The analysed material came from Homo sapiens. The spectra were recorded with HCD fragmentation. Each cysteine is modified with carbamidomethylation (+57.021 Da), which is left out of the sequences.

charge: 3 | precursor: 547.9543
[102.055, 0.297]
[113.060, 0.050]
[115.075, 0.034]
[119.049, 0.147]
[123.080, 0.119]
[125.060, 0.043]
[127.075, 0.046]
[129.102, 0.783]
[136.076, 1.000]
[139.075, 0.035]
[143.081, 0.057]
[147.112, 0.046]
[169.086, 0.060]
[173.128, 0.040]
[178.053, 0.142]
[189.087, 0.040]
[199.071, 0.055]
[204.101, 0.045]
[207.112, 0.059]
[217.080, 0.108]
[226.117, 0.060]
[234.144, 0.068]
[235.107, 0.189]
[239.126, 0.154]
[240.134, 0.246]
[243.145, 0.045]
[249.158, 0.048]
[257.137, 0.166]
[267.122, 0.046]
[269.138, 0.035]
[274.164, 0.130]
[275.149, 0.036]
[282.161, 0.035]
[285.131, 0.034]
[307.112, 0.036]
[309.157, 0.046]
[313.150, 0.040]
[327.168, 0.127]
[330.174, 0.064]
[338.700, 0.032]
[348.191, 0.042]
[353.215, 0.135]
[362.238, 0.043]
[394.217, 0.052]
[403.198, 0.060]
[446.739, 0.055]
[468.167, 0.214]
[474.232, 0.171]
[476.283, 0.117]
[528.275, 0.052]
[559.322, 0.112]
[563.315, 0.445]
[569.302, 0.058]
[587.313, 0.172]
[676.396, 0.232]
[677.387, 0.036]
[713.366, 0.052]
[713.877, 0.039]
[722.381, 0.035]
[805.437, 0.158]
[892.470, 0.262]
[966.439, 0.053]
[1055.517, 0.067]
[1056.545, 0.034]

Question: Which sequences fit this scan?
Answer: (-17.03)-QKSFLYSELSNKSK
ID confidence: 99%
Other possibilities: -

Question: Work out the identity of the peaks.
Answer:
m/z 147.112: y1+ +K
m/z 234.144: y2+ +S
m/z 362.238: y3+ +K
m/z 476.283: y4+ +N
m/z 563.315: y5+ +S
m/z 282.161: y5++
m/z 676.396: y6+ +L
m/z 338.700: y6++
m/z 805.437: y7+ +E
m/z 892.470: y8+ +S
m/z 446.739: y8++
m/z 1055.517: y9+ +Y
m/z 528.275: y9++
m/z 240.134: b2+ +(-17.03)-QK
m/z 327.168: b3+ +S
m/z 474.232: b4+ +F
m/z 587.313: b5+ +L
m/z 966.439: b8+ +YSE
m/z 129.102: y1-H2O+
m/z 394.217: y7-H2O++
m/z 309.157: b3-H2O+
m/z 569.302: b5-H2O+
m/z 559.322: a5+
m/z 189.087: internal SE-CO
m/z 199.071: internal SE-H2O
m/z 207.112: internal SF-CO
m/z 217.080: internal SE
m/z 235.107: internal SF
m/z 243.145: internal NK
m/z 330.174: internal SNK
m/z 348.191: internal SFL
m/z 102.055: imm. E
m/z 136.076: imm. Y

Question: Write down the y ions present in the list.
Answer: y1, y2, y3, y4, y5, y6, y7, y8 and y9.

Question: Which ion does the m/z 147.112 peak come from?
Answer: Ion y1+ is the peak at m/z 147.112: the last residue (K), charge 1+.

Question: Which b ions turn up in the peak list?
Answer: b2, b3, b4, b5 and b8.